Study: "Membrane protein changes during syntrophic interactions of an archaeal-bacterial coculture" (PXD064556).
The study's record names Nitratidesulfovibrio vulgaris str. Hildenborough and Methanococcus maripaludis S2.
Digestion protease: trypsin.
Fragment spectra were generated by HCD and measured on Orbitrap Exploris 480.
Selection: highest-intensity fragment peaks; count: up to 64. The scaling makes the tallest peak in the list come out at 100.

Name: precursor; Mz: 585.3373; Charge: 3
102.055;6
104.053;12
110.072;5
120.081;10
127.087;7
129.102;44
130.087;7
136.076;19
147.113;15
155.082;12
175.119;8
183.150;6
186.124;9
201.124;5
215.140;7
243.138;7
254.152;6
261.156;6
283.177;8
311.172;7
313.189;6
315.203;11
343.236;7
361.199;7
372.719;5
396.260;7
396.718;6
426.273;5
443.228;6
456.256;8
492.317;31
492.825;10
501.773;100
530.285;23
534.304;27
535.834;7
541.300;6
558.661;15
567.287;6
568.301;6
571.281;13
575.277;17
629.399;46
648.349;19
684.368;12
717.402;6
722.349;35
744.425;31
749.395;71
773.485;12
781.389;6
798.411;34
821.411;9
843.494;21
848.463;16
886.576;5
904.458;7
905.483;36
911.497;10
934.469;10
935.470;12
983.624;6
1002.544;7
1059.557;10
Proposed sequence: NKNVDINIVDPSKIGK [99%]
Modifications: none
Theoretical neutral mass: 1752.9734 Da
Share of listed intensity explained: 30%
From protein: Uncharacterized protein (MMP0292, Q6M0H8)
Taxon: Methanococcus maripaludis
Neutral mass: 1752.990 Da
Fragment matches: 147.113 y1+ | 629.399 y6+ | 315.203 y6++ | 744.425 y7+ | 372.719 y7++ | 843.494 y8+ | 456.256 b4+ | 571.281 b5+ | 684.368 b6+ | 798.411 b7+ | 911.497 b8+ | 129.102 y1-H2O+ | 130.087 y1-NH3+ | 186.124 y2-H2O+ | 781.389 b7-NH3+ | 313.189 int(PSK) | 426.273 int(PSKI)
Likely interfering peptide: LEKTNYANVFDQANK (3+), giving 261.156 y2+ | 575.277 y5+ | 722.349 y6+ | 821.411 y7+ | 934.469 b8+